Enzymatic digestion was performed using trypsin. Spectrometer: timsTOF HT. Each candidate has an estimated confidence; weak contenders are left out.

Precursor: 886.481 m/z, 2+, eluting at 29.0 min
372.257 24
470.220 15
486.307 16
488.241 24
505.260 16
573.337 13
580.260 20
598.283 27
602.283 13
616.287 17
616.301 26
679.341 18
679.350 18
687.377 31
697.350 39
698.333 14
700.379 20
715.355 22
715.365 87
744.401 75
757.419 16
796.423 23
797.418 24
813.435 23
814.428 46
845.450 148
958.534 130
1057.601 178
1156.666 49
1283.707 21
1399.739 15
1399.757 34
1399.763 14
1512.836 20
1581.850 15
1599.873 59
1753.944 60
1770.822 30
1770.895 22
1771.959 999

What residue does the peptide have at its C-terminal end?
Lysine (K)

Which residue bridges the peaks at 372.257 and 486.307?
Observed 114.050, residue mass 114.043, matched to asparagine (N).

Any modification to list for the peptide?
None to report.

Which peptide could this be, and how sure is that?
1) TASIDQVVITGNSNPKK (confidence 99%)

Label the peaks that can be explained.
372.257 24 y3
470.220 15 b5-H2O
486.307 16 y4
488.241 24 b5
505.260 16 unknown
573.337 13 y5
580.260 20 unknown
598.283 27 b6-H2O
602.283 13 unknown
616.287 17 b6
616.301 26 unknown
679.341 18 unknown
679.350 18 unknown
687.377 31 y6
697.350 39 b7-H2O
698.333 14 b7-NH3
700.379 20 y13^2
715.355 22 unknown
715.365 87 b7
744.401 75 y7
757.419 16 unknown
796.423 23 b8-H2O
797.418 24 b8-NH3
813.435 23 b16^2
814.428 46 b8
845.450 148 y8
958.534 130 y9
1057.601 178 y10
1156.666 49 y11
1283.707 21 unknown
1399.739 15 unknown
1399.757 34 y13
1399.763 14 unknown
1512.836 20 y14
1581.850 15 y15-H2O
1599.873 59 y15
1753.944 60 unknown
1770.822 30 unknown
1770.895 22 unknown
1771.959 999 p

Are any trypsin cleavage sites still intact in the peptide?
missed=1; after K16.

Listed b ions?
b5, b6, b7, b8 and b16.

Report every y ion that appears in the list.
y3, y4, y5, y6, y7, y8, y9, y10, y11, y13, y14 and y15.

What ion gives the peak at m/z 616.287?
m/z 616.287 is labelled b6, which refers to the first 6 residues (TASIDQ), charge 1+.